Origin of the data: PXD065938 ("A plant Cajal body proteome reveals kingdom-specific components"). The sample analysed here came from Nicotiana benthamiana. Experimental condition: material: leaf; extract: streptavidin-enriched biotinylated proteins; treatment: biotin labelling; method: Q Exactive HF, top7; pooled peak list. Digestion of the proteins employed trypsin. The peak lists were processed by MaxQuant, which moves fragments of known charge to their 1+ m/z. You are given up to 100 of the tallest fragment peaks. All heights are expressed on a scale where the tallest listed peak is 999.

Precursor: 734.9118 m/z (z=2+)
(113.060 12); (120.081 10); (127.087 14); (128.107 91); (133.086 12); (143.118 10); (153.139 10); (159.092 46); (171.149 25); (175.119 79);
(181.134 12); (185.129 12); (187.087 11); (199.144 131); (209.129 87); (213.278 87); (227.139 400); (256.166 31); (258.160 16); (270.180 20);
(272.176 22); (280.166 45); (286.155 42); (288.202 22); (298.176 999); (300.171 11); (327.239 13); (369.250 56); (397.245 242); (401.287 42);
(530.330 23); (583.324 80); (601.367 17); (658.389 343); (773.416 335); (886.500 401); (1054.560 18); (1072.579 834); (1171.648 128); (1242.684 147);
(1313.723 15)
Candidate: (+42.01)-IAAVWLDGAELLR (confidence 80%); or anything else (confidence 20%)
Measured neutral mass: 1467.809 Da
Matched peaks:
- b3, 298.176
- y9, 1072.579
- y8, 886.500
- b2, 227.139
- y6, 658.389
- y7, 773.416
- b4, 397.245
- y11, 1242.684
- a2, 199.144
- y10, 1171.648
- a1, 128.107
- b2-H2O, 209.129
- b5, 583.324
- y1, 175.119
- a4, 369.250
- immonium W, 159.092
- b3-H2O, 280.166
- y3, 401.287
- int. VW, 286.155
- y4, 530.330
- int. WL-CO, 272.176
- y2, 288.202
- a3, 270.180
- y9-H2O, 1054.560
- y5, 601.367
- int. VW-CO, 258.160
- y12, 1313.723
- int. WL, 300.171